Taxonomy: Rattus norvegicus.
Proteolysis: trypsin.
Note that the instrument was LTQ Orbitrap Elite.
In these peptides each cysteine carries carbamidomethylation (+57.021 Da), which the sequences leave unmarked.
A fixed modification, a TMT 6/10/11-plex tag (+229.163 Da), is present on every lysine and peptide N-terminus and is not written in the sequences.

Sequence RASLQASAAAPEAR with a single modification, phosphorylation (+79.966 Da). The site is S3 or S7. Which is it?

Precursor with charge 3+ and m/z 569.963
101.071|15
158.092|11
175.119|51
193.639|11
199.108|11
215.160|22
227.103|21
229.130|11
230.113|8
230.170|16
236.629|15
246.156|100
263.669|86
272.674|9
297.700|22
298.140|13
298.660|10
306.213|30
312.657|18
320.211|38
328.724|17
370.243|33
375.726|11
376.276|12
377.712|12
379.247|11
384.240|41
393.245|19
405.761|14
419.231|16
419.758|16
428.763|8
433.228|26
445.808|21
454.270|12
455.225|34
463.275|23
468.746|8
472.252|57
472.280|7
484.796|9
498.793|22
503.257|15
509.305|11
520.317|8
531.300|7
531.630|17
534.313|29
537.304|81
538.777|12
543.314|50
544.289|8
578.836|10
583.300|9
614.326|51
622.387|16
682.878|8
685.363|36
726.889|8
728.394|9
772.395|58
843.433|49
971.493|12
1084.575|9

Localized to S3: RAS[Phospho]LQASAAAPEAR. Looking at b5++ at 433.228, y8 at 772.395 and y9 at 843.433, the match is with S3, not with S7.

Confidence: 0.99
Peaks accounted for: 175.119 = y1, 246.156 = y2, 472.252 = y4, 236.629 = y4++, 614.326 = y6, 685.363 = y7, 772.395 = y8, 843.433 = y9, 971.493 = y10, 1084.575 = y11, 193.639 = b1++, 312.657 = b3++, 433.228 = b5++, 468.746 = b6++, 583.300 = b9++, 158.092 = y1-NH3, 229.130 = y2-NH3, 455.225 = y4-NH3, 298.660 = y6-H2O++, 263.669 = b3-H3PO4++, 320.211 = b4-H3PO4++, 384.240 = b5-H3PO4++, 419.758 = b6-H3PO4++, 463.275 = b7-H3PO4++, 503.257 = b7-H2O++, 498.793 = b8-H3PO4++, 538.777 = b8-H2O++, 534.313 = b9-H3PO4++, 682.878 = b12-H3PO4++, 537.304 = prec-H3PO4+++, 199.108 = PE-CO internal, 227.103 = PE internal, 230.113 = ASA internal, 298.140 = APE internal, 101.071 = Imm-Q, 230.170 = intact tag